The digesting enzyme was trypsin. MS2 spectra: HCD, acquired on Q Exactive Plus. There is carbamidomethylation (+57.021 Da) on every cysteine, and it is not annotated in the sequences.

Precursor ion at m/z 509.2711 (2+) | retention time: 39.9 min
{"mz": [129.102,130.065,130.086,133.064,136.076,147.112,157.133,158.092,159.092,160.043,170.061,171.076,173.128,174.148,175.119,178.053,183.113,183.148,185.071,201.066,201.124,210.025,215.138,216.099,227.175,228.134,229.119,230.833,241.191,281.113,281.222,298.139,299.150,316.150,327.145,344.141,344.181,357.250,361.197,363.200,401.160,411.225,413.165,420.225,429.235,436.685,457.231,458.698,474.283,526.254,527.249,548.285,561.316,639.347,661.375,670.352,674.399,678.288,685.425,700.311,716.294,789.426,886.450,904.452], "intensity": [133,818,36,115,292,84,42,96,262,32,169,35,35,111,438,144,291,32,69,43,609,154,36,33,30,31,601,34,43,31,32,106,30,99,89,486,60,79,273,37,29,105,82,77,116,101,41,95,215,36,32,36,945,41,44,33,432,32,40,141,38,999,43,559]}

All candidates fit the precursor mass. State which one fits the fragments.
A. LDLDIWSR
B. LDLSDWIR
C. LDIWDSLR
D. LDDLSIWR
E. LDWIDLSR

D, peptide LDDLSIWR.

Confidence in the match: 0.99
Peak annotations: y(1)-17 158.092, immonium W 159.092, y(1) 175.119, a(2) 201.124, b(2) 229.119, a(3) 316.150, b(3) 344.141, y(2) 361.197, a(4) 429.235, b(4) 457.231, y(3) 474.283, b(5)-18 526.254, y(4) 561.316, y(5) 674.399, y(6) 789.426, y(7)-18 886.450, y(7) 904.452